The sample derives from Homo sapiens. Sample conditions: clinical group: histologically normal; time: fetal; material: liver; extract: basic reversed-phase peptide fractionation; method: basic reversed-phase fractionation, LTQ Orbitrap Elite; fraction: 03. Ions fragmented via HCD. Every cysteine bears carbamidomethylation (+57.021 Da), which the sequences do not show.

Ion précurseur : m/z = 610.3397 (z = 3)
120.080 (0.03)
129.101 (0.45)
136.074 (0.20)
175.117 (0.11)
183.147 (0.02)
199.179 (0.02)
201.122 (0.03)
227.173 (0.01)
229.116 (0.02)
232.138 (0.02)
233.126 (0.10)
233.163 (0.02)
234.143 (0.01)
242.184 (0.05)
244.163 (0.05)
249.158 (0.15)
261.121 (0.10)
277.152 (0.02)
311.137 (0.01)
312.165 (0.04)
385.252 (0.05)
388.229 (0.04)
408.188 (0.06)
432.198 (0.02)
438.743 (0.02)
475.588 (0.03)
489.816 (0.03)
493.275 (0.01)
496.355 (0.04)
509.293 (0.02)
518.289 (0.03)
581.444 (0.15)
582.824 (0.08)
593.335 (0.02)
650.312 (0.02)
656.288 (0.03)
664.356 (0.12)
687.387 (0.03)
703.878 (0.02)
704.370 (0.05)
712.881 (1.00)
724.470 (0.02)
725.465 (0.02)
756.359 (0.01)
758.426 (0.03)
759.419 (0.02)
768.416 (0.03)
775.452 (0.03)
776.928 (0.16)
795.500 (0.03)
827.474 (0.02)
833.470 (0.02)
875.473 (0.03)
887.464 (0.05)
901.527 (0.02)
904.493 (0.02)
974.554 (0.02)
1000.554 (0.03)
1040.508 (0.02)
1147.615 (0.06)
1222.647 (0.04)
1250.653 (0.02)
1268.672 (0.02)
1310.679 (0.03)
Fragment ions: 175.117 [y1 +R] | 385.252 [y3 +PI] | 775.452 [y6 +AYR] | 388.229 [y6++] | 904.493 [y7 +E] | 509.293 [y8++ +L] | 582.824 [y9++ +F] | 664.356 [y10++ +Y] | 712.881 [y11++ +P] | 475.588 [y11+++] | 776.928 [y12++ +K] | 518.289 [y12+++] | 833.470 [y13++ +L] | 277.152 [b2 +YL] | 687.387 [y5-NH3] | 758.426 [y6-NH3] | 887.464 [y7-NH3] | 1000.554 [y8-NH3] | 1147.615 [y9-NH3] | 1310.679 [y10-NH3] | 703.878 [y11-H2O++] | 704.370 [y11-NH3++] | 768.416 [y12-NH3++] | 249.158 [a2] | 233.126 [internal-PY-CO] | 242.184 [internal-LK] | 261.121 [internal-PY] | 311.137 [internal-YF] | 408.188 [internal-PYF] | 650.312 [internal-PYFLE] | 120.080 [F immonium] | 136.074 [Y immonium]
Candidates, best first:
1. YLKPYFLEAYRPIR [99%]
Formula: C90H133N21O20; Bond coverage: 10 of 13; Protein match: Transitional endoplasmic reticulum ATPase (VCP, P55072); Species: Homo sapiens; Observed mass: 1827.997 Da; Order not shown by the fragments: A9-R11, P12-I13